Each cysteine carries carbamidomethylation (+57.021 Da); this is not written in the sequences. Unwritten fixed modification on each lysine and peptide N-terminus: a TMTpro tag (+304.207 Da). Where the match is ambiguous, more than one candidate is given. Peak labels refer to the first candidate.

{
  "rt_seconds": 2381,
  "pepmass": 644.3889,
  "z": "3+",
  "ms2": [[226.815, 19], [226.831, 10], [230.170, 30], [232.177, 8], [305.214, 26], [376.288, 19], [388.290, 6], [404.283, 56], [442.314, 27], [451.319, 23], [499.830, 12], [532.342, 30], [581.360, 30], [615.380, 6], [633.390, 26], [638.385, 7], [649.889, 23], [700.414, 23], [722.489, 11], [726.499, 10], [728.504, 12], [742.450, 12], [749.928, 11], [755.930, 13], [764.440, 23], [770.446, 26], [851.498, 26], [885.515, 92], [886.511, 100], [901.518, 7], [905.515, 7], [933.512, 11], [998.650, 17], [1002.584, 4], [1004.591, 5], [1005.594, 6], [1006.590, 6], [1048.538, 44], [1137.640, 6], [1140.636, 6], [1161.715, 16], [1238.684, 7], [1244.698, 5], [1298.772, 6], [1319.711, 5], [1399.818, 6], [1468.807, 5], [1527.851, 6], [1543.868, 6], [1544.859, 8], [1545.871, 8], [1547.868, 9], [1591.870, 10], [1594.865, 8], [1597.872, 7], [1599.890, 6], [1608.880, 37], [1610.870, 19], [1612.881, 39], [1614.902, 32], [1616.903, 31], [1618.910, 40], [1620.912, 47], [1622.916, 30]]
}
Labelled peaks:
451.319: y1
442.314: y2++
998.650: y3
499.830: y3++
1161.715: y4
581.360: y4++
1298.772: y5
649.889: y5++
1399.818: y6
700.414: y6++
764.440: y7++
404.283: b1
532.342: b2
633.390: b3
770.446: b4
933.512: b5
1048.538: b6
755.930: y7-NH3++
615.380: b3-H2O
376.288: a1
742.450: a4
905.515: a5
638.385: precursor-H2O+++
305.214: tag ion
Peptide call: VQTHYDKK
Estimated confidence: secure
Other candidates: none
Monoisotopic mass: 1930.1458 Da; Backbone bonds with an ion: 7 of 7; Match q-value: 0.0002; Protein match: Large ribosomal subunit protein uL24 (rplX, Q6MPB7); Organism: Bdellovibrio bacteriovorus; Observed mass: 1930.145 Da; Stretches of unproven order: none

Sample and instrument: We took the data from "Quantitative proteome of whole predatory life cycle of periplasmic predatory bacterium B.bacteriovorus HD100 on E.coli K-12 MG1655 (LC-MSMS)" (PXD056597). Material from Bdellovibrio bacteriovorus HD100 was analysed. Proteins were digested with trypsin. MS/MS acquired on Orbitrap Fusion Lumos.